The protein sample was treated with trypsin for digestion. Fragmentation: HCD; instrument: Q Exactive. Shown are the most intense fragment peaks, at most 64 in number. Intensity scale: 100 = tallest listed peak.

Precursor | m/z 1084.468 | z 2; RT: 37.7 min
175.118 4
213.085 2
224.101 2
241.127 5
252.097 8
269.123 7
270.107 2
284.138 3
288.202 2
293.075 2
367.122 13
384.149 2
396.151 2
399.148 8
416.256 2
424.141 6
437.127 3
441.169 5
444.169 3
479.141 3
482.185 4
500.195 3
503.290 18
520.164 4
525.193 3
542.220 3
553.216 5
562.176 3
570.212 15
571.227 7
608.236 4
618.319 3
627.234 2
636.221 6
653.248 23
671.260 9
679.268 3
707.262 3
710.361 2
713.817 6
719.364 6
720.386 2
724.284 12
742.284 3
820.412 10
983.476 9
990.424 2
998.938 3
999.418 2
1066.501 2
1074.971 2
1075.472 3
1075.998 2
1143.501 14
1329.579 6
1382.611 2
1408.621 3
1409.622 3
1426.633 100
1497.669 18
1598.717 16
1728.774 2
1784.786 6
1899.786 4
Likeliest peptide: [Carbamidomethyl]-NPDGETAPWC[Carbamidomethyl]YTTDSQLR - 75% / something unlisted - 25%
Observed mass: 2166.921 Da
Assigned peaks: 175.118 = y1 | 213.085 = internal-PD | 241.127 = a2 | 252.097 = b2-NH3 | 269.123 = b2 | 270.107 = internal-PDG | 284.138 = internal-PW | 288.202 = y2 | 367.122 = b3-NH3 | 384.149 = b3 | 399.148 = internal-PDGE | 416.256 = y3 | 424.141 = b4-NH3 | 441.169 = b4 | 444.169 = internal-PWC[Carbamidomethyl] | 500.195 = internal-PDGET | 503.290 = y4 | 542.220 = a5 | 570.212 = b5 | 618.319 = y5 | 653.248 = b6-H2O | 671.260 = b6 | 713.817 = y11 2+ | 719.364 = y6 | 724.284 = b7-H2O | 820.412 = y7 | 983.476 = y8 | 990.424 = y17-NH3 2+ | 998.938 = y17 2+ | 1075.472 = parent-H2O 2+ | 1143.501 = y9 | 1329.579 = y10 | 1408.621 = y11-H2O | 1409.622 = y11-NH3 | 1426.633 = y11 | 1497.669 = y12 | 1598.717 = y13 | 1784.786 = y15 | 1899.786 = y16